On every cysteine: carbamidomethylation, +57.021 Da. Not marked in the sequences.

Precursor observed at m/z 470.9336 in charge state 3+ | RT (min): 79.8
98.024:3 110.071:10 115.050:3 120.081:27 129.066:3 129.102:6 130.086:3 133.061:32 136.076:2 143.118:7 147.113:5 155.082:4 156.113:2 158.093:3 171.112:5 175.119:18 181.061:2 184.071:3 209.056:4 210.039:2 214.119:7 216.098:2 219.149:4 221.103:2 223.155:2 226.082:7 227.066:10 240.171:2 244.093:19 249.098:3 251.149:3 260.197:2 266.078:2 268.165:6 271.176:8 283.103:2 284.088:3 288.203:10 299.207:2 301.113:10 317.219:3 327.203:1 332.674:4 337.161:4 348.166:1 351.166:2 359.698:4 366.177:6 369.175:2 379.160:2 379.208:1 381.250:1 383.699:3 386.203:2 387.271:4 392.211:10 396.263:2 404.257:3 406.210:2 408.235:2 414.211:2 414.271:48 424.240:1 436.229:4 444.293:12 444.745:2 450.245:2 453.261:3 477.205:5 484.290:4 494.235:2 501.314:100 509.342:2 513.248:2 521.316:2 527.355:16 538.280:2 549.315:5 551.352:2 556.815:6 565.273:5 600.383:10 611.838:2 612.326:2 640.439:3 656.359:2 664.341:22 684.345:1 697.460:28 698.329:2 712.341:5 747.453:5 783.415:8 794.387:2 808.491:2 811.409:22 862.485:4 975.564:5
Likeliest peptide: VAQHLDFVGGVLR
Confidence: firm
Share of listed intensity explained: 53%
Cleavages seen: 12 of 12
From protein: Tripeptidyl-peptidase 1 (NEMVEDRAFT_v1g242624, A7S3J9)
Position in protein: 176-188
Measured neutral mass: 1409.779 Da
Residues the ladder does not order: none
Peak identities:
- 110.07: Imm-H
- 115.05: int. GG
- 120.08: Imm-F
- 143.12: a2
- 158.09: y1-NH3
- 171.11: b2
- 175.12: y1
- 214.12: int. VGG
- 223.16: int. HL-CO
- 251.15: int. HL
- 271.18: a3
- 288.20: y2
- 327.20: int. GGVL
- 332.67: b6(2+)
- 337.16: int. AQH
- 366.18: int. HLD
- 379.21: int. QHL
- 387.27: y3
- 406.21: b7(2+)
- 408.24: a4
- 436.23: b4
- 444.29: y4
- 450.25: int. AQHL
- 484.29: y5-NH3
- 494.24: int. QHLD
- 501.31: y5
- 513.25: int. HLDF
- 521.32: a5
- 549.32: b5
- 556.82: y10(2+)
- 600.38: y6
- 611.84: y11-H2O(2+)
- 612.33: y11-NH3(2+)
- 656.36: y12(2+)
- 664.34: b6
- 747.45: y7
- 783.42: a7
- 794.39: b7-NH3
- 811.41: b7
- 862.49: y8
- 975.56: y9
Likely also present: DQGIIPGIK [z=2] - y1 147.11, b2 244.09, y2 260.20, b3 301.11, y3 317.22, y4 414.27, y5 527.36, y6 640.44, y7 697.46

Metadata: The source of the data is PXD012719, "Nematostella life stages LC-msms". The sample is from Nematostella vectensis. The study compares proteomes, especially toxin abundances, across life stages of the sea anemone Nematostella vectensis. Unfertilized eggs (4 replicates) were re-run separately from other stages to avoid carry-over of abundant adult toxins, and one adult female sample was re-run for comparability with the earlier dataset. The proteins were cleaved with trypsin. The mass spectrometer used was Q Exactive, with HCD as the fragmentation method.